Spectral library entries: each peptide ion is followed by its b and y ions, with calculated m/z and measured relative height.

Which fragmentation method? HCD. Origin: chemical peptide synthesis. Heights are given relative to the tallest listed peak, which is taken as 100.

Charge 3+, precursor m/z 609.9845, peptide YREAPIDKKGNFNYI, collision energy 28
132.1019(18) [y1]
260.6294(4) [b4++]
295.1652(36) [y2]
309.1557(39) [b5++]
365.6978(6) [b6++]
423.2112(4) [b7++]
449.2143(2) [b3]
492.2691(8) [y8++]
520.2514(31) [b4]
549.7825(1) [y9++]
617.3042(3) [b5]
636.8384(6) [b11++]
690.3695(3) [y12++]
710.3726(23) [b12++]
730.3882(10) [b6]
767.3940(100) [b13++]
845.4152(23) [b7]
848.9257(50) [b14++]
855.4359(3) [y7]
973.5101(4) [b8]
1098.5579(2) [y9]

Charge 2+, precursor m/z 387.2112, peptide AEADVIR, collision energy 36
175.1190(81) [y1]
201.0870(46) [b2]
272.1241(1) [b3]
288.2030(29) [y2]
387.2714(100) [y3]
502.2984(39) [y4]
573.3355(89) [y5]
702.3781(12) [y6]

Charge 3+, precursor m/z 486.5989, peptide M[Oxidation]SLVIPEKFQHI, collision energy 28
132.1019(11) [y1]
235.0747(14) [b2]
269.1608(10) [y2]
336.6950(4) [y5++]
348.1588(9) [b3]
397.2194(2) [y3]
401.2163(1) [y6++]
447.2272(8) [b4]
449.7427(100) [y7++]
506.2847(35) [y8++]
544.2878(11) [y4]
555.8190(17) [y9++]
560.3112(3) [b5]
595.3179(2) [b10++]
612.3610(10) [y10++]
655.8770(6) [y11++]
672.3828(9) [y5]
801.4254(6) [y6]
898.4781(63) [y7]
1011.5622(6) [y8]

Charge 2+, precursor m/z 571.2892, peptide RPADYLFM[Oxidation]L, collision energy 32
132.1019(5) [y1]
279.1373(34) [y2]
325.1983(1) [b3]
358.6899(6) [b6++]
426.2057(7) [y3]
432.2242(10) [b7++]
440.2252(17) [b4]
505.7419(2) [b8++]
539.2898(48) [y4]
603.2885(29) [b5]
716.3726(93) [b6]
863.4410(100) [b7]
1010.4764(11) [b8]

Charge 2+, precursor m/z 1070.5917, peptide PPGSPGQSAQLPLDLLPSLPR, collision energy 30
175.1190(5) [y1]
195.1128(4) [b2]
252.1343(7) [b3]
272.1717(24) [y2]
339.1663(48) [b4]
385.2558(5) [y3]
436.2191(1) [b5]
472.2878(4) [y4]
493.2405(5) [b6]
569.3406(76) [y5]
621.2991(10) [b7]
682.4246(11) [y6]
708.3311(7) [b8]
779.3682(6) [b9]
795.5087(76) [y7]
901.5121(28) [y17++]
907.4268(13) [b10]
910.5356(10) [y8]
973.5389(4) [y19++]
1020.5109(29) [b11]
1022.0653(38) [y20++]
1023.6197(4) [y9]
1120.6725(100) [y10]
1233.7566(25) [y11]
1345.6747(23) [b14]
1361.8151(13) [y12]
1432.8522(12) [y13]
1458.7587(2) [b15]
1519.8843(18) [y14]
1571.8428(7) [b16]
1647.9429(1) [y15]
1704.9644(1) [y16]
1802.0171(10) [y17]
1889.0491(1) [y18]

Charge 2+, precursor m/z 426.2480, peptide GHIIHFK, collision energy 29
147.1128(20) [y1]
195.0876(100) [b2]
279.6610(9) [b5++]
294.1812(27) [y2]
308.1717(33) [b3]
353.1952(2) [b6++]
397.7372(14) [y6++]
421.2558(13) [b4]
431.2401(25) [y3]
544.3242(22) [y4]
558.3147(18) [b5]
657.4083(46) [y5]
705.3831(5) [b6]

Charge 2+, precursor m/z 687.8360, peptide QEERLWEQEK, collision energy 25
147.1128(47) [y1]
258.1085(17) [b2]
276.1554(45) [y2]
404.2140(44) [y3]
494.7642(5) [y7++]
533.2566(39) [y4]
543.2521(8) [b4]
550.2620(9) [b8++]
559.2855(100) [y8++]
614.7833(30) [b9++]
656.3362(17) [b5]
719.3359(19) [y5]
842.4155(35) [b6]
971.4581(72) [b7]
988.5211(9) [y7]
1099.5167(49) [b8]
1117.5636(16) [y8]
1228.5593(66) [b9]
1246.6062(20) [y9]